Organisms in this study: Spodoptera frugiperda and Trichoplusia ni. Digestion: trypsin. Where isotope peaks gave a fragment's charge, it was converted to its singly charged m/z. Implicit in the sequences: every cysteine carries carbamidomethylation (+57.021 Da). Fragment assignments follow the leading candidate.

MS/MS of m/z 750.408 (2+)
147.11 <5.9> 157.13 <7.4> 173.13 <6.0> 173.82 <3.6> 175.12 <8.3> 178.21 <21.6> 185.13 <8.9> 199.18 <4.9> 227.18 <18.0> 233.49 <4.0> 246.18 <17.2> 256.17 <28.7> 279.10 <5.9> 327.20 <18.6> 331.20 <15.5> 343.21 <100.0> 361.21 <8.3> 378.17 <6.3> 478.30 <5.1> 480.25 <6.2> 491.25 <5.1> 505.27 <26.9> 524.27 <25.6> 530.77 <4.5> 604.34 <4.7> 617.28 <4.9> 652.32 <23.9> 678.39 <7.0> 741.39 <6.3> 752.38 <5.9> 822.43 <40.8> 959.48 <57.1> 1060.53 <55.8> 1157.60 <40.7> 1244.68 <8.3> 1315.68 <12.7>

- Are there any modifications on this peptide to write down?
  The answer is no.

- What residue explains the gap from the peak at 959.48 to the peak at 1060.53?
  The difference is 101.05, which corresponds to threonine (T), residue mass 101.05.

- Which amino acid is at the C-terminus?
  It is arginine (R).

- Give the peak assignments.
  175.12 y1, 343.21 y3, 652.32 y6, 822.43 y8, 959.48 y9, 480.25 y9(2+), 1060.53 y10, 530.77 y10(2+), 1315.68 y13, 185.13 b2, 256.17 b3, 327.20 b4, 678.39 b7, 1157.60 b12, 157.13 a2, 741.39 prec-H2O(2+)

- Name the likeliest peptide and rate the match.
  - ALAALTHAVGHDPAR (confident)

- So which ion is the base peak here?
  m/z 343.21 is identified as y3, representing the last 3 residues (PAR), charge 1+.

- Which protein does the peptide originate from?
  Hypoxia up-regulated protein 1 (LOC113508064, A0A7E5X2D5, Trichoplusia ni), residues 383 to 397.

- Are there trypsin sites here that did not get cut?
  No missed cleavages.